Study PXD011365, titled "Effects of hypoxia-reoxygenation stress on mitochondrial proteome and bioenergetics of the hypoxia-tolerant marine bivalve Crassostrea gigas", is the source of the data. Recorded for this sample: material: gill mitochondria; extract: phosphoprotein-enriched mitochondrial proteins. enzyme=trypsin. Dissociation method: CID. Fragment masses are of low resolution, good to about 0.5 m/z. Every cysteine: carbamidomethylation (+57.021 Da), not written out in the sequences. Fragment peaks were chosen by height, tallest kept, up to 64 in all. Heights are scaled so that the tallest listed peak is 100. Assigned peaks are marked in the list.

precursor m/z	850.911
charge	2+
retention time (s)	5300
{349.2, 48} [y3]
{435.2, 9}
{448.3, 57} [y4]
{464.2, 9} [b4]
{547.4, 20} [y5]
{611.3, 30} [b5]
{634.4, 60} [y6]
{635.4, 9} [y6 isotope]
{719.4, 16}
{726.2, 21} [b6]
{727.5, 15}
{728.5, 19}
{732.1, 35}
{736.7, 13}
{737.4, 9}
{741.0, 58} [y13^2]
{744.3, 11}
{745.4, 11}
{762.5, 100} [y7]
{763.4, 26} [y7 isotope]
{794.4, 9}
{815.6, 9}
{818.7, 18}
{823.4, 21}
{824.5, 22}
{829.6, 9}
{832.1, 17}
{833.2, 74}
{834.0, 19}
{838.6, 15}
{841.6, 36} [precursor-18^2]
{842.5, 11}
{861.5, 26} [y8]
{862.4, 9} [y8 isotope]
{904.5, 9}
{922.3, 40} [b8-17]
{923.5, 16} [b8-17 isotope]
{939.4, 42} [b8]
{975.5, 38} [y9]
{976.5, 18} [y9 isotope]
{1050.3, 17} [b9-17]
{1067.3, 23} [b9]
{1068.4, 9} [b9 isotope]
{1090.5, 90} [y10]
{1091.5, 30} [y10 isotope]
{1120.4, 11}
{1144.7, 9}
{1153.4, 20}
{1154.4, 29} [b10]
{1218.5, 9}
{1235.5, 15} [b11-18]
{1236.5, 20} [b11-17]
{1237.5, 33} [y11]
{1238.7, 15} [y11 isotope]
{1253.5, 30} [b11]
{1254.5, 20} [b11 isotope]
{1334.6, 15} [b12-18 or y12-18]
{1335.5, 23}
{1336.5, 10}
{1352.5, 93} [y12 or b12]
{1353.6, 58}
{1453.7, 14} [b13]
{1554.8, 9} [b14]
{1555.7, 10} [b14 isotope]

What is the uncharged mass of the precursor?
That works out to 1699.807 Da: (m/z − 1.00728) × 2.

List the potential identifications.
GYQDFDNVQSVVTTK
Conf.: 99%

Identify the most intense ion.
m/z 762.5 is due to y7, that is, the last 7 residues (QSVVTTK), charge 1+.

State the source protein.
p2X purinoceptor 4 (CGI_10023247, K1QUL6), residues 52 to 66 (not unique: other genes encoding it, 4).

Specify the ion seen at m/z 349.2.
That peak, m/z 349.2, is y3: the last 3 residues (TTK), charge 1+.

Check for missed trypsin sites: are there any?
The peptide contains none.